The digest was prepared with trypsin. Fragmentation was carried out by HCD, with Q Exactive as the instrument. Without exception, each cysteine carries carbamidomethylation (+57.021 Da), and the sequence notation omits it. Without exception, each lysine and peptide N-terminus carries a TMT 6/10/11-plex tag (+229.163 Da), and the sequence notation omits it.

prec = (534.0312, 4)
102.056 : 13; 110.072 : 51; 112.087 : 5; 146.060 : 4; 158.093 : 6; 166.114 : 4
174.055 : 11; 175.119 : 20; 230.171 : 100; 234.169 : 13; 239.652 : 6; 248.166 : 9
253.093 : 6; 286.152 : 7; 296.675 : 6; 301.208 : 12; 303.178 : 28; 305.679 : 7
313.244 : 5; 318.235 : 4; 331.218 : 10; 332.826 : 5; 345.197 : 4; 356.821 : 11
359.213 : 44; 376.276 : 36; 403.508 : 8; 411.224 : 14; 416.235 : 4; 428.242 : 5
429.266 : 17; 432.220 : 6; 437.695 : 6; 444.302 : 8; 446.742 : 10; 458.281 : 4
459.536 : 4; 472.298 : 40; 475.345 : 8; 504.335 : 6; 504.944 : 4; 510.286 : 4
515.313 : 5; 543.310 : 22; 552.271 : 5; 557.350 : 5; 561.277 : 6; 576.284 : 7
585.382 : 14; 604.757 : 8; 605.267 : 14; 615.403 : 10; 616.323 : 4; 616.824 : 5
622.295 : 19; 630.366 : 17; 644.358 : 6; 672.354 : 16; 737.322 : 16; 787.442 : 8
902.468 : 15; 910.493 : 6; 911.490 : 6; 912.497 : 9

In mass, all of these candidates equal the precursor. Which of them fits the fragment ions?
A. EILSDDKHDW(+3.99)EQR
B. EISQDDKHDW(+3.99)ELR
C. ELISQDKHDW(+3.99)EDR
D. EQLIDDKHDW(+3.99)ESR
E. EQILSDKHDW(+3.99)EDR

A
b and y ions with a match: 13 for A, 3 for B, 4 for C, 2 for D and 2 for E.

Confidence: highly likely
Marked peaks:
imm(E)	102.06
imm(H)	110.07
imm(R-NH3)	112.09
y1-NH3	158.09
y1	175.12
whole tag	230.17
int. HD	253.09
y2-NH3	286.15
y2	303.18
a1	331.22
b1	359.21
y3	432.22
y6 2+	437.70
a2	444.30
b2	472.30
b3	585.38
y4-NH3	605.27
y7 2+	616.32
y7 2+ isotope	616.82
y4	622.30
b7 2+	630.37
y5	737.32
b5	787.44
b6	902.47